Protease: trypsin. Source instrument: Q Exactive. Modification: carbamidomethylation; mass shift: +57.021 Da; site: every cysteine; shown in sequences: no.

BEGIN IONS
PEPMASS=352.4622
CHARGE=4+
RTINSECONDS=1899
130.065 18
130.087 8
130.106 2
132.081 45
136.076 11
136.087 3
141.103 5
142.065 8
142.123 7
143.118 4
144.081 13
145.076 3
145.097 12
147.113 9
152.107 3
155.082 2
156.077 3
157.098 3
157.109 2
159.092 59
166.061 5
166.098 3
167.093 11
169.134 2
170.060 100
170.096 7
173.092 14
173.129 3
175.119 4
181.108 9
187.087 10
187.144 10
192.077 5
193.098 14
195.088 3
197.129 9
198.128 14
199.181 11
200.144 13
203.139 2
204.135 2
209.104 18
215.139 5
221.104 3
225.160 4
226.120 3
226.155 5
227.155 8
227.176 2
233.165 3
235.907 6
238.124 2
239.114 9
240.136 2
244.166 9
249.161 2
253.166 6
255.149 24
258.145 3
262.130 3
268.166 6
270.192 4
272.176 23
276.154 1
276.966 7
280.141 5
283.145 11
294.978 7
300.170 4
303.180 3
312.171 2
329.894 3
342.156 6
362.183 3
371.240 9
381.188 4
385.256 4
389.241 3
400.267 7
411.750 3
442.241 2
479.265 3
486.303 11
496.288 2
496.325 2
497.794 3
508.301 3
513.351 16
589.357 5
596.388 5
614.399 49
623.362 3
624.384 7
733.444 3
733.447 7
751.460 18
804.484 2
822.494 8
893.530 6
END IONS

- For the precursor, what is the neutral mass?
  Multiplying (m/z − 1.00728) by 4 gives a neutral mass of 1405.820 Da.

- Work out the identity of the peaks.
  {"y1-NH3": 130.087, "y1": 147.113, "imm W": 159.092, "y2-H2O": 226.155, "y2": 244.166, "a2": 272.176, "internal AAH": 280.141, "b2": 300.170, "internal TLR": 371.240, "internal TAAH": 381.188, "a3": 385.256, "y3": 400.267, "y7^2+": 411.750, "b4-H2O": 496.288, "y4-NH3": 496.325, "y9^2+": 497.794, "internal HTLR": 508.301, "y4": 513.351, "y5-H2O": 596.388, "y5": 614.399, "y6-H2O": 733.447, "y6": 751.460, "y7-H2O": 804.484, "y7": 822.494, "y8": 893.530}

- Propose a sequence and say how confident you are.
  {"WILTAAHTLRPK": "secure"}

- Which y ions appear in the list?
  y1, y2, y3, y4, y5, y6, y7, y8 and y9.

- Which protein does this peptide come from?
  Complement C1r subcomponent (C1R, F6Z5L1), residues 497 to 508.

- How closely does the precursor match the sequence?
  The error is +0.2 ppm relative to the theoretical m/z of 352.4621.

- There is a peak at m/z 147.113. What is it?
  The peak at m/z 147.113 comes from y1, that is, the last residue (K), charge 1+.